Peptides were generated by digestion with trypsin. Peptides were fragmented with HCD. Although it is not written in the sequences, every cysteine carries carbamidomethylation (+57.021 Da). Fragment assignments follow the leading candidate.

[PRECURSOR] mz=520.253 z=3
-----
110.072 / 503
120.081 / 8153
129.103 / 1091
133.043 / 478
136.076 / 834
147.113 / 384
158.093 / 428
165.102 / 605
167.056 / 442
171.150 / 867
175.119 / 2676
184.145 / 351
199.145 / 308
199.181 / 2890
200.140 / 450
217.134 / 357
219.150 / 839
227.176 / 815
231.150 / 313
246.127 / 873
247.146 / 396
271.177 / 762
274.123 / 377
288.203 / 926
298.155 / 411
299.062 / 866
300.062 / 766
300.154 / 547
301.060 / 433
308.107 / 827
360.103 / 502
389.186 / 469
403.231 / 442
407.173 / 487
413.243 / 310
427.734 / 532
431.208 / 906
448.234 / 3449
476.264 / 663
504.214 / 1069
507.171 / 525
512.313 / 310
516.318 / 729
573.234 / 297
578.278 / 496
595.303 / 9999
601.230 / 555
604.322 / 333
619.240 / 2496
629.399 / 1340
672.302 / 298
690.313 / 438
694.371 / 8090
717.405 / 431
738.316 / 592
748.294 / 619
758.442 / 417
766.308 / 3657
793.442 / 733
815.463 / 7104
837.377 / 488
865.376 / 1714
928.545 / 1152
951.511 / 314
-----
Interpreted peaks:
- 175.119: y1 +R
- 288.203: y2 +I
- 448.234: y3 +C
- 595.303: y4 +F
- 298.155: y4^2+
- 694.371: y5 +V
- 793.442: y6 +V
- 389.186: b3 +KME
- 504.214: b4 +D
- 619.240: b5 +D
- 766.308: b6 +F
- 865.376: b7 +V
- 158.093: y1-NH3
- 271.177: y2-NH3
- 431.208: y3-NH3
- 578.278: y4-NH3
- 601.230: b5-H2O
- 748.294: b6-H2O
- 738.316: a6
- 837.377: a7
- 171.150: internal VV-CO
- 199.145: internal VV
- 219.150: internal FV-CO
- 246.127: internal CI-CO
- 247.146: internal FV
- 274.123: internal CI
- 308.107: internal FC
- 360.103: internal EDD
- 407.173: internal VFC
- 507.171: internal EDDF
- 120.081: imm F
- 133.043: imm C(cam)
Suggested sequence: KMEDDFVVFCIR (prob. 99%)
Chemical formula: C69H107N17O20S2
Share of listed intensity explained: 67%
Bond coverage: 9 of 11
Measured neutral mass: 1557.737 Da
Order taken from the database: K1-E3